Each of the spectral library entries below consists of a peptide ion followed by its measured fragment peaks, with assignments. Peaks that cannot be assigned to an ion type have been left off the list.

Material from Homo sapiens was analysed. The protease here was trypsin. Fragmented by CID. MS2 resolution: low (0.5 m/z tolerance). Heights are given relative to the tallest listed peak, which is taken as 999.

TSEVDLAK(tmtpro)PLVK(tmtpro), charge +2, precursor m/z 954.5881
mz 451.44 abund 265 <y1+>
mz 550.57 abund 100 <y2+>
mz 632.60 abund 148 <y6++>
mz 663.66 abund 56 <y3+>
mz 689.19 abund 417 <y7++>
mz 746.62 abund 167 <y8++>
mz 760.71 abund 999 <y4+>
mz 761.60 abund 69 <y4+ isotope>
mz 796.24 abund 94 <y9++>
mz 851.69 abund 55 <y10-H2O++>
mz 946.01 abund 133 <precursor-H2O++>
mz 1148.92 abund 908 <b8+>
mz 1149.93 abund 130 <b8+ isotope>
mz 1176.03 abund 94 <y5-NH3+>
mz 1193.15 abund 204 <y5+>
mz 1264.13 abund 94 <y6+>
mz 1359.03 abund 55 <b10+>
mz 1458.23 abund 200 <b11+>
Chance of being right: 99%